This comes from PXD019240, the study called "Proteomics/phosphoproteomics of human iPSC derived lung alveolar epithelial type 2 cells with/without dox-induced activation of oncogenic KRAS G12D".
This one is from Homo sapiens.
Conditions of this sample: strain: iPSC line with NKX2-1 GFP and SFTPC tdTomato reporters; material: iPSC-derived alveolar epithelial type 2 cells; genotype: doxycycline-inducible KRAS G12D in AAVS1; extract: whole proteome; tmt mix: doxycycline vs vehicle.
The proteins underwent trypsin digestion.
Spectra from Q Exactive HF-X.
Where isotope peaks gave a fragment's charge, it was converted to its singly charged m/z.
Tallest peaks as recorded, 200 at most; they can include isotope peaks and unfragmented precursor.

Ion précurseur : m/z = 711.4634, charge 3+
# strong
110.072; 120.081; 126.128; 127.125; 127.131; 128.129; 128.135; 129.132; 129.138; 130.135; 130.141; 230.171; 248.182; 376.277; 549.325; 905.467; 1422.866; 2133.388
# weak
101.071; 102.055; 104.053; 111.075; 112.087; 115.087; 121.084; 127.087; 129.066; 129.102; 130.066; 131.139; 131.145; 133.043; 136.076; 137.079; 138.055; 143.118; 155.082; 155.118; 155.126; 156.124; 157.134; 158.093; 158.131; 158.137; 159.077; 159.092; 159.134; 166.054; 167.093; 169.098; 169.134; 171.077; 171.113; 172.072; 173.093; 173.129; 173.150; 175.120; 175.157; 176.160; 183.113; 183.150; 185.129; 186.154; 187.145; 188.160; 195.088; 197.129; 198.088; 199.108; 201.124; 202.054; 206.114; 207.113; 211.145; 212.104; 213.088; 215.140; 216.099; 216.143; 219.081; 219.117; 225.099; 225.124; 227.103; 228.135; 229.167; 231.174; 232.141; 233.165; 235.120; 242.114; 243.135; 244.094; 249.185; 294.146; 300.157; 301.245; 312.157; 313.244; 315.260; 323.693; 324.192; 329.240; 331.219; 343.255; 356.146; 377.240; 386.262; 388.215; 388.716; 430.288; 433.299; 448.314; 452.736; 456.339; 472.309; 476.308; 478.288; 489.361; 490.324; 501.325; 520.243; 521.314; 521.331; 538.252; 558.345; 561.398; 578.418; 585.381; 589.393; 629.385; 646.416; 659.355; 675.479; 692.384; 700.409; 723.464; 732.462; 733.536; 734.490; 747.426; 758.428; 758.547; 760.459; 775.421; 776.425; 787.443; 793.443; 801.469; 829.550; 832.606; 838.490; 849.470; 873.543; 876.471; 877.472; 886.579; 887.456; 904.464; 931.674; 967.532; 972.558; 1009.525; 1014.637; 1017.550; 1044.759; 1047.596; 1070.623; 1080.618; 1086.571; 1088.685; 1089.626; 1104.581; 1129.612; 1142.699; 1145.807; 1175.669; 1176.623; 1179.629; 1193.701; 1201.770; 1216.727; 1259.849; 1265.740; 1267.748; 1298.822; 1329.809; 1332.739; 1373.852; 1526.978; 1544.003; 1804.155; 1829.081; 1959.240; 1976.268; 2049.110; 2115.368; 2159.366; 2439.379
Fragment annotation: 120.081 immonium F, 121.084 immonium F 13C, 126.128 tag reporter, 127.125 tag reporter, 127.131 tag reporter, 128.129 tag reporter, 128.135 tag reporter, 129.132 tag reporter, 129.138 tag reporter, 130.135 tag reporter, 130.141 tag reporter, 131.139 tag reporter, 131.145 tag reporter, 230.171 intact tag, 231.174 intact tag 13C, 301.245 a1, 329.240 b1, 376.277 y1, 448.314 a2, 476.308 b2, 561.398 a3, 589.393 b3, 646.416 b4, 732.462 a5, 733.536 y2, 760.459 b5, 832.606 y3, 873.543 b6, 931.674 y4, 1044.759 y5, 1070.623 b8-H2O, 1145.807 y6, 1259.849 y7, 1526.978 y10-NH3, 1544.003 y10, 1804.155 y12
Top candidate: (tmt)-VFIGNLNTLVVK(tmt)K(tmt)
Match confidence: 0.99
Next best: nothing close
Mods: a TMT 6/10/11-plex tag on the N-terminus, a TMT 6/10/11-plex tag on K12 and a TMT 6/10/11-plex tag on K13
Molecular formula: C92[13C]12H177N20[15N]3O23
Calculated monoisotopic mass: 2131.3701 Da
Mass error: -0.8 ppm
Cleavages seen: 12 of 12
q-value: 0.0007
Precursor neutral mass: 2131.368 Da
Stretches of unproven order: none